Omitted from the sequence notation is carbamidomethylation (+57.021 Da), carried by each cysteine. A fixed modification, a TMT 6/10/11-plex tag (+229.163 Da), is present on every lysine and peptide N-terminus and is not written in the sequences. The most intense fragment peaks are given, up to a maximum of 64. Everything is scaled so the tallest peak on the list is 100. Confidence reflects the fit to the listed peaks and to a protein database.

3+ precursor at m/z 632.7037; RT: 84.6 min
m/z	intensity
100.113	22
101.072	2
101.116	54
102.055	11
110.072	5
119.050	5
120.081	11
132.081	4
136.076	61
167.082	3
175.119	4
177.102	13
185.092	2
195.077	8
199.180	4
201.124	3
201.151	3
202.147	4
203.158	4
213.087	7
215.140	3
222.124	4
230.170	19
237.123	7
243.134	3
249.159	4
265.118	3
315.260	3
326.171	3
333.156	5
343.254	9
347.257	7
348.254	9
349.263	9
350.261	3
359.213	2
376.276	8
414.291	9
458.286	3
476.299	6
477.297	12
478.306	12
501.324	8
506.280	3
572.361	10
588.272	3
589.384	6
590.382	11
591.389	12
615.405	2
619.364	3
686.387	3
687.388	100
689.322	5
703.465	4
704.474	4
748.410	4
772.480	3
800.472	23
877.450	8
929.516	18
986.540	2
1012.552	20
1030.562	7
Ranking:
  LASADIDSYLLEK [favoured]
Measured neutral mass: 1895.089 Da
Identified fragments: 102.055 Imm-E; 136.076 Imm-Y; 230.170 tag ion; 315.260 a(1); 343.254 b(1); 376.276 y(1); 414.291 b(2); 501.324 b(3); 572.361 b(4); 687.388 b(5); 772.480 a(6); 800.472 b(6)

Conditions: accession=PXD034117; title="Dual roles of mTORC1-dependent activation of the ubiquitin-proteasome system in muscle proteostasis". The sample material stems from Mus musculus. Experimental condition: material: skeletal muscle. Enzyme used for proteolysis: trypsin. Data were collected on Q Exactive HF.